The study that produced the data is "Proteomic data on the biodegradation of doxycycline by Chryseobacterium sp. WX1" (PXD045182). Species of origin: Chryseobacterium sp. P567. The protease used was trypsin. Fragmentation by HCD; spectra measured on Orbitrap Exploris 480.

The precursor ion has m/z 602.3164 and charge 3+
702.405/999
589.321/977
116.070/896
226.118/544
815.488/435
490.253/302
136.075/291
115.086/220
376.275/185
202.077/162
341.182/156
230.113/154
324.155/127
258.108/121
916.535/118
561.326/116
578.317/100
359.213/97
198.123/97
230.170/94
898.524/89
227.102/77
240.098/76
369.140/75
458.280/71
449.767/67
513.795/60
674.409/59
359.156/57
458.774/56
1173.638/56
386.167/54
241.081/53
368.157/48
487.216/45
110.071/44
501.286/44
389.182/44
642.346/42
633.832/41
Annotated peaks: y1 116.070 | Imm-Y 136.075 | y2-H2O 226.118 | y2-NH3 227.102 | internal TQ 230.113 | whole tag 230.170 | internal QE-H2O 240.098 | internal QE 258.108 | y3-NH3 324.155 | y3 341.182 | internal TQE 359.156 | b1 359.213 | internal QEQ-H2O 368.157 | internal QEQ 386.167 | internal QYP 389.182 | y4-NH3 487.216 | b2 490.253 | a3 561.326 | b3 589.321 | a4 674.409 | b4 702.405 | b5 815.488 | b6-H2O 898.524 | b6 916.535 | b8 1173.638
Likeliest peptide: (+229.16)-EMVILTQEQYPQP
Est. probability: 99%
Molecular formula: C78[13C]4H130N17[15N]O25S
Explained intensity: 82%
Bonds covered: 9 of 12
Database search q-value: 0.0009
Neutral mass: 1803.927 Da
Order not shown by the fragments: Q7-E8, Q9-Y10, P11-Q12